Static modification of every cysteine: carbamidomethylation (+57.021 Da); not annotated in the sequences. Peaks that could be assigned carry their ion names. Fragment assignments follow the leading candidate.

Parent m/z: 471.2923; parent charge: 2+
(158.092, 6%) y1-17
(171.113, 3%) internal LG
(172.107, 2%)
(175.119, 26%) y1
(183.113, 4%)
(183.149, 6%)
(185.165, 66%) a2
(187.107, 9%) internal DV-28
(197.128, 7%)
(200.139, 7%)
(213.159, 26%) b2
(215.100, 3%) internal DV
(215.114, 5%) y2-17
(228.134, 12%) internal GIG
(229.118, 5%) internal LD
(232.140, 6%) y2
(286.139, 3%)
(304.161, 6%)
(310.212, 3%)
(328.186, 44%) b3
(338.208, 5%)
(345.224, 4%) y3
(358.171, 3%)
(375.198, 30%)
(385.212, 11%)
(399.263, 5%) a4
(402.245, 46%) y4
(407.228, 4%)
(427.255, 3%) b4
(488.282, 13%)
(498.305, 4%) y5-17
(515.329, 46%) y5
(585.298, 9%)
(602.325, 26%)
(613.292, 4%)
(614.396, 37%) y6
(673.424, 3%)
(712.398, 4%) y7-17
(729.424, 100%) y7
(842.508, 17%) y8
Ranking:
  VLDVLGIGR	99%
Molecular formula: C42H76N12O12
Theoretical neutral mass: 940.5706 Da
Precursor error: -0.6 ppm
Share of listed intensity explained: 77%
Bond coverage: 8 of 8
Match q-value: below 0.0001
Protein's organism: Ruegeria pomeroyi
Precursor neutral mass: 940.570 Da
Order taken from the database: none

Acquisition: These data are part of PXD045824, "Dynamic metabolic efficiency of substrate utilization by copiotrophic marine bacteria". The study covers Alteromonas macleodii and Ruegeria pomeroyi DSS-3. The sample: strain: DSS-3; material: cells; medium: glucose + acetate. The peptides come from proteins digested with trypsin. The instrument used was Orbitrap Fusion.